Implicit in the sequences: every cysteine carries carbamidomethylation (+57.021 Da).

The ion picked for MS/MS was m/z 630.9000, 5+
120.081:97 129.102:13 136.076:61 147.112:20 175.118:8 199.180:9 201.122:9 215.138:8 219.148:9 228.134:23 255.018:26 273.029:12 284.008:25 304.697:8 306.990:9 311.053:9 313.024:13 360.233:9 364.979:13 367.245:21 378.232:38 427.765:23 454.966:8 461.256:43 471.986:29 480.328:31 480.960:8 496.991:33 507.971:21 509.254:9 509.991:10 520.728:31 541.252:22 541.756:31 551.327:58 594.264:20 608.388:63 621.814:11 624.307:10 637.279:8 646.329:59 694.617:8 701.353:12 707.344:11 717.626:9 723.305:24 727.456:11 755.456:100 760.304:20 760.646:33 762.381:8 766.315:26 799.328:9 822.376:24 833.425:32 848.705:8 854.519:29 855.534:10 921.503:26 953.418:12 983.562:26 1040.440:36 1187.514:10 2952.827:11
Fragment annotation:
y1 +R	175.118
y3 +GK	360.233
y6 +SME	707.344
y7 +D	822.376
y8 +M	953.418
y9 +S	1040.440
y9^2+	520.728
y10 +F	1187.514
y10^2+	594.264
y19^3+	723.305
y20^3+ +E	766.315
y21^3+ +V	799.328
b3 +RPI	367.245
b4 +I	480.328
b5 +Q	608.388
b5^2+	304.697
b6 +F	755.456
b6^2+	378.232
b7 +V	854.519
b7^2+	427.765
b8 +E	983.562
a6	727.456
imm F	120.081
imm Y	136.076
Top hit: RPIIQFVESGDDKNSNYFSMDSMEGKR
How sure: 99%
Calculated mass: 3149.4546 Da
Error: +2.8 ppm
Cleavages seen: 13 of 26
From protein: Tripartite motif-containing protein 29 (TRIM29, Q14134)
Position in protein: 77-103

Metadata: This one is from Homo sapiens. For digestion, trypsin was used. Peptide fragmentation: HCD.